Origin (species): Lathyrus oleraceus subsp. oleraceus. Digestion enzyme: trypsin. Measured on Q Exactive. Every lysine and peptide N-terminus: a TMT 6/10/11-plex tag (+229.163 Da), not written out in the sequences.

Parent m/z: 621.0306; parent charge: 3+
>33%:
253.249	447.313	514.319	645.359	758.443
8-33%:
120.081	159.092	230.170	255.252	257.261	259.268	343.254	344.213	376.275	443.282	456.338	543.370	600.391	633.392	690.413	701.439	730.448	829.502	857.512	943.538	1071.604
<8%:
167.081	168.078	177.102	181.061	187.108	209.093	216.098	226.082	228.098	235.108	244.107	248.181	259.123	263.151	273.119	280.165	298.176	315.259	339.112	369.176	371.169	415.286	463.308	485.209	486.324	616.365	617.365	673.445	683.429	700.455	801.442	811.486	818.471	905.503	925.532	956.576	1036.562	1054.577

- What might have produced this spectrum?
    NVAMLVVSQGWAK - 99%

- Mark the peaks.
  376.275 y1 +K, 447.313 y2 +A, 633.392 y3 +W, 690.413 y4 +G, 818.471 y5 +Q, 905.503 y6 +S, 344.213 b1 +N, 443.282 b2 +V, 514.319 b3 +A, 645.359 b4 +M, 758.443 b5 +L, 857.512 b6 +V, 956.576 b7 +V, 616.365 y3-NH3, 801.442 y5-NH3, 415.286 a2, 486.324 a3, 617.365 a4, 730.448 a5, 187.108 int VS, 216.098 int SQ, 244.107 int GW, 273.119 int SQG, 159.092 imm W, 230.170 intact tag